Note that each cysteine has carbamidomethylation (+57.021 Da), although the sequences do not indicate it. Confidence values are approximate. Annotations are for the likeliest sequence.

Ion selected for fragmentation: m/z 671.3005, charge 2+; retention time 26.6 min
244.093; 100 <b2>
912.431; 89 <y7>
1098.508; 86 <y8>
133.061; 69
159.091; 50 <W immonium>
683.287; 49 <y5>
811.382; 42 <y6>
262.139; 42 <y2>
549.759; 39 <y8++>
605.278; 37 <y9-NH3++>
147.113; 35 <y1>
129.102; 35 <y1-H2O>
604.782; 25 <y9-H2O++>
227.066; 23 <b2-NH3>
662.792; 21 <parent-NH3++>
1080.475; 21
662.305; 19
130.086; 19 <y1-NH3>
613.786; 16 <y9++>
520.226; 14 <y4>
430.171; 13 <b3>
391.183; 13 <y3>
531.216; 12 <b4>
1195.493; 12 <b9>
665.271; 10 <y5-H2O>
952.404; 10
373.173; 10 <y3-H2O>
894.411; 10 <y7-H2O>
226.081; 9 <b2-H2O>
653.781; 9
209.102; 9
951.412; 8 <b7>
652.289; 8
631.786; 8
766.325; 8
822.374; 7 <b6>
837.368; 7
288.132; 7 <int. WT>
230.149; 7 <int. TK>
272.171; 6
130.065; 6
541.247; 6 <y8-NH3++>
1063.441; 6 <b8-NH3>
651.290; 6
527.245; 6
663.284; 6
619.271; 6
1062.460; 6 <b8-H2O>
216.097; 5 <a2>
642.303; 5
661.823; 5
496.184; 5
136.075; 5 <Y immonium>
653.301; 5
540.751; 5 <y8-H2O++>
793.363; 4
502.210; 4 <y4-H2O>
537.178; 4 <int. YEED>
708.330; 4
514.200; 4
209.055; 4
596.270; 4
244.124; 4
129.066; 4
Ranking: {"DQWTKYEEDK": "near certain"}
Mods: none
Molecular formula: C59H84N14O22
Mass error: -1.5 ppm
Matched intensity: 78%
Bond coverage: 9 of 9
Protein match: Cytochrome b-c1 complex subunit 7 (Uqcrb, Q9D855)
Residues: 79-88
Precursor neutral mass: 1340.586 Da
Order taken from the database: none

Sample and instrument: Organisms in this study: Homo sapiens and Mus musculus. Recorded for this sample: strain: C57BL/6; material: cerebellum; genotype: Sacs knockout; extract: whole tissue lysate (8 M urea); method: Orbitrap Exploris 480. Cleavage enzyme: trypsin. Fragmentation mode: HCD.